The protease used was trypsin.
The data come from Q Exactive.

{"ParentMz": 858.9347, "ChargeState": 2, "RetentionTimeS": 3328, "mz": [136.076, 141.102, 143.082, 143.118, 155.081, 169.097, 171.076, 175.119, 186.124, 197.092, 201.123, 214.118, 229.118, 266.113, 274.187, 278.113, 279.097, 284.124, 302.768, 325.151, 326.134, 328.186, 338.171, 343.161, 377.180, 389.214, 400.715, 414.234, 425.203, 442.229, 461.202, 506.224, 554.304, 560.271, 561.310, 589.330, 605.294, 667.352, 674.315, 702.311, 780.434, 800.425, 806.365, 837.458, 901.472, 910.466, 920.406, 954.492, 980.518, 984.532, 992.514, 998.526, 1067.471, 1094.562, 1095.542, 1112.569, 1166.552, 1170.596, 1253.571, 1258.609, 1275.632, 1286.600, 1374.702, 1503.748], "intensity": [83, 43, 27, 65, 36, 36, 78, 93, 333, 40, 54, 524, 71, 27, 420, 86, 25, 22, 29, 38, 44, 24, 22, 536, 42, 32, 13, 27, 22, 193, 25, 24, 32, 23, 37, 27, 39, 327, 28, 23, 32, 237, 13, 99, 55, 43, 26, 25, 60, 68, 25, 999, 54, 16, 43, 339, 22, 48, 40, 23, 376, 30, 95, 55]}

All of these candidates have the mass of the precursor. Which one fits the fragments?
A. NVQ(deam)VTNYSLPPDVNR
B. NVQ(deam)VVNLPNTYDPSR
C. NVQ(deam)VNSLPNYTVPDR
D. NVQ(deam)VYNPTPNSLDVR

Best fit: D

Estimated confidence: 0.99
Fragment ions:
m/z 175.119: y1
m/z 274.187: y2
m/z 389.214: y3
m/z 589.330: y5
m/z 800.425: y7
m/z 400.715: y7++
m/z 901.472: y8
m/z 998.526: y9
m/z 1112.569: y10
m/z 1275.632: y11
m/z 1374.702: y12
m/z 1503.748: y13
m/z 214.118: b2
m/z 343.161: b3
m/z 442.229: b4
m/z 605.294: b5
m/z 980.518: y9-H2O
m/z 1094.562: y10-H2O
m/z 1095.542: y10-NH3
m/z 1258.609: y11-NH3
m/z 197.092: b2-NH3
m/z 325.151: b3-H2O
m/z 326.134: b3-NH3
m/z 425.203: b4-NH3
m/z 702.311: b6-NH3
m/z 186.124: a2
m/z 414.234: a4
m/z 201.123: internal SL
m/z 229.118: internal VQ(deam)
m/z 278.113: internal YN
m/z 328.186: internal VQ(deam)V
m/z 377.180: internal VYN
m/z 506.224: internal Q(deam)VYN
m/z 136.076: immonium Y